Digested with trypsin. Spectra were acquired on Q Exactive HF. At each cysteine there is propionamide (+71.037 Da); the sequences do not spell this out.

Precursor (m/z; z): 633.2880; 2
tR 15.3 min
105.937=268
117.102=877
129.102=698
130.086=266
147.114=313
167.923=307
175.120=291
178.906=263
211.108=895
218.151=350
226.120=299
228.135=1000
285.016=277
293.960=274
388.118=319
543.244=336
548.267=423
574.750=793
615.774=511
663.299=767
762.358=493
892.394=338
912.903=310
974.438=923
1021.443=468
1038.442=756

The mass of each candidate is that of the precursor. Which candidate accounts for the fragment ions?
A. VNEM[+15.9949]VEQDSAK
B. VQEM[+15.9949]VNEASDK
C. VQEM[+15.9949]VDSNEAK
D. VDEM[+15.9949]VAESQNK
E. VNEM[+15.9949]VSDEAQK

Candidate C, VQEM[+15.9949]VDSNEAK. For the b and y ions, the match counts are 3 for A, 5 for B, 7 for C, 1 for D and 1 for E.

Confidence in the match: firm, 99%
Peak assignments: y1-H2O (129.102), y1-NH3 (130.086), y1 (147.114), b2-NH3 (211.108), y2 (218.151), b2 (228.135), y5 (548.267), y10-H2O^2+ (574.750), y6 (663.299), y7 (762.358), y9-CH4SO (974.438), y9 (1038.442)